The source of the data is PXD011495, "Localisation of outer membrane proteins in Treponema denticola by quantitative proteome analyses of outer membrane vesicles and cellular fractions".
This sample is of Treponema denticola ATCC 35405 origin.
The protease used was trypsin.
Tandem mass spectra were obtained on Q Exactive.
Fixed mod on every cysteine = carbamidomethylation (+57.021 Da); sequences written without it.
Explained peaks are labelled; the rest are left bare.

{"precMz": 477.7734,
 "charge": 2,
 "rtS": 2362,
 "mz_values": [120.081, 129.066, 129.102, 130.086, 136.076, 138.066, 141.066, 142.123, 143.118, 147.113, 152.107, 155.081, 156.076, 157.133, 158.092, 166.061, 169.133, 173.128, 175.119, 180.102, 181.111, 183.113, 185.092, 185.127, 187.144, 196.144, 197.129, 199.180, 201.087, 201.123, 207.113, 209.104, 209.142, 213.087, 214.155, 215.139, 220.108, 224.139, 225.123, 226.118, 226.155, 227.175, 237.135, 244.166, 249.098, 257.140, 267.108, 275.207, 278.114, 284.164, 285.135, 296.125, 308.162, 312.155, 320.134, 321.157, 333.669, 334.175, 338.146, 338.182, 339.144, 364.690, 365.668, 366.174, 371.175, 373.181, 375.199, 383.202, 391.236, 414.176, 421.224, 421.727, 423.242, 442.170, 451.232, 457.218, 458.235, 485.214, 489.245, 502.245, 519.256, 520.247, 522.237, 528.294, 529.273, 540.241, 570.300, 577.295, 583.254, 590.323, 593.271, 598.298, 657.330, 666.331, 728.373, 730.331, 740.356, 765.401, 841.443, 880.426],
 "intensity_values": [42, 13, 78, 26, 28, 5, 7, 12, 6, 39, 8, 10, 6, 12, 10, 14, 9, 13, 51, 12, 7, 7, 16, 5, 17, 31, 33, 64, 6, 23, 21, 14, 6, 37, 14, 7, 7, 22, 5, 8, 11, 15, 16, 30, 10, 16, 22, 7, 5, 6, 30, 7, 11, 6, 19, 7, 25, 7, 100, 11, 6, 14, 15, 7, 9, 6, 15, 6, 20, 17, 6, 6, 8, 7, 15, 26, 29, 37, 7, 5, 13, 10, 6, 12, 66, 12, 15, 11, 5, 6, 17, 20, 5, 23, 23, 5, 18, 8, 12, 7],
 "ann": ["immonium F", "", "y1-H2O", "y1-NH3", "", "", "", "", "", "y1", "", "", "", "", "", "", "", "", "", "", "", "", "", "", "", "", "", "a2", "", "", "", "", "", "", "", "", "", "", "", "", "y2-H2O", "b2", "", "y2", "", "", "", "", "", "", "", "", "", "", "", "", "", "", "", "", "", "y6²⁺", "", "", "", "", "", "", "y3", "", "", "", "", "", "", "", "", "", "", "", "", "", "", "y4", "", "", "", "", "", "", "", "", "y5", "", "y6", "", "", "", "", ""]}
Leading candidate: ILAEHFPK [0.99]
Formula: C46H71N11O11; Precursor mass error: -1.3 ppm; Source protein: TPM domain-containing protein (TDE_2528, Q73JY5); Species: Treponema denticola; Residues the ladder does not order: none